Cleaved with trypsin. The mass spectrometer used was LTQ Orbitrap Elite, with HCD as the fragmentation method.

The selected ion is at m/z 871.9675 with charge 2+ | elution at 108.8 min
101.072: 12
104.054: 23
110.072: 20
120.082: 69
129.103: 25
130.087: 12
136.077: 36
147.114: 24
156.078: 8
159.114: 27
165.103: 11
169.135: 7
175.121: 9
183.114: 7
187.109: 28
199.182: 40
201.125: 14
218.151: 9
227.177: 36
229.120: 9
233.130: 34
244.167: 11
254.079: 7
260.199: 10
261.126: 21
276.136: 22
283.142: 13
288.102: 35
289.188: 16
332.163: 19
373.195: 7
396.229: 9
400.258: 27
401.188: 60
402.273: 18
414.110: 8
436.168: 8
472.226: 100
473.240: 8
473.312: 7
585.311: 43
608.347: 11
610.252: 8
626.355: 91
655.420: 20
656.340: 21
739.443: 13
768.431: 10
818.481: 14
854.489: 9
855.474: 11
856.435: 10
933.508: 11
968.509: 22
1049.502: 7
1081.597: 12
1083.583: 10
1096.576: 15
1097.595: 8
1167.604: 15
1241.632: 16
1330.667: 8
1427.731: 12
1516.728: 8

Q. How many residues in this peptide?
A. The peptide is 15 residues long.

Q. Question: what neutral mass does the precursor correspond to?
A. Result 1741.920 Da; calc: (m/z − 1.00728) × 2.

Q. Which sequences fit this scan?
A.
1) IIFQC(cam)INDIPEGPVK 0.99

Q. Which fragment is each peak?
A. 101.072: imm. Q | 120.082: imm. F | 129.103: y(1)-H2O | 130.087: y(1)-NH3 | 147.114: y(1) | 199.182: a(2) | 227.177: b(2) | 400.258: y(4) | 436.168: internal FQC(cam) | 608.347: y(6)-H2O | 626.355: y(6) | 739.443: y(7) | 968.509: y(9) | 1081.597: y(10) | 1241.632: y(11)